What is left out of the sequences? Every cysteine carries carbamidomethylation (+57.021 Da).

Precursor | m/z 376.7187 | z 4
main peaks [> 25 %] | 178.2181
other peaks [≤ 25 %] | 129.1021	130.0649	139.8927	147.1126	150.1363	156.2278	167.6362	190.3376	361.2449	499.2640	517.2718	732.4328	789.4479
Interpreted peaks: 147.1126: y1 | 361.2449: y3 | 789.4479: y6 | 517.2718: b4 | 129.1021: y1-H2O | 499.2640: b4-H2O
Peptide: KTWTVVDAK(+114.04)TLK
Confidence: 0.90
Modified residues: a diglycine remnant of ubiquitin on K9
Molecular formula: C68H114N18O20
Monoisotopic mass: 1502.8457 Da
Error: +0.0 ppm
Intensity explained: 30%
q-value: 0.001
Source protein: X-ray repair cross-complementing protein 5 (XRCC5, P13010)
Location: 274-285
Taxon: Homo sapiens
Measured neutral mass: 1502.846 Da

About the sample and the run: This one is from Homo sapiens. The sample: strain: HEK293T; material: cells; extract: K-ε-GG ubiquitin remnant peptide enrichment. Proteins were proteolysed with trypsin. The instrument in this experiment was Orbitrap Fusion Lumos; ions were fragmented by HCD.